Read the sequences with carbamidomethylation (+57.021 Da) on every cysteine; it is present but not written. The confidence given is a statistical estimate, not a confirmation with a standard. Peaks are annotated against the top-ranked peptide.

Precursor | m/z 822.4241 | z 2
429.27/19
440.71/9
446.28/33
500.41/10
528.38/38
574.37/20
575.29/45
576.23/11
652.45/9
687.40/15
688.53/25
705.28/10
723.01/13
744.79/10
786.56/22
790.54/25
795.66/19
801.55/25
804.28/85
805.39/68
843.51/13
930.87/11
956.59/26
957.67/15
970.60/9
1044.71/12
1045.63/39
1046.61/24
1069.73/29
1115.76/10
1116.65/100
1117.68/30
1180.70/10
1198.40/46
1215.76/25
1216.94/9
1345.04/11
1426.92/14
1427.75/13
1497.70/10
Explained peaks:
446.28,y4
575.29,y5
688.53,y6
801.55,y7
1045.63,y9
1116.65,y10
1215.76,y11
429.27,b4
528.38,b5
843.51,b8
956.59,b9
1069.73,b10
1198.40,b11
1426.92,b13
1497.70,b14
1180.70,b11-H2O
500.41,a5
576.23,y5 M+1
957.67,b9 M+1
1046.61,y9 M+1
1117.68,y10 M+1
1216.94,y11 M+1
1427.75,b13 M+1
Likeliest peptide: AEVEVADELLEN(+0.98)LAK, probability 95%
Modifications: deamidation on N12
Elemental formula: C71H118N16O28
Theoretical neutral mass: 1642.8301 Da
Explained intensity: 63%
Backbone bonds with an ion: 9 of 14
Protein: Golgi to ER traffic protein 4 homolog (GET4, Q7L5D6)
Protein positions: 96-110
Order taken from the database: A1-E4, D7-E8, N12-L13

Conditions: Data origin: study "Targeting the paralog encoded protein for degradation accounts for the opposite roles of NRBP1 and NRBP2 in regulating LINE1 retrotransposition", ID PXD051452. The sample was sourced from Homo sapiens. For digestion, trypsin was used. MS2 resolution: low (0.5 m/z tolerance).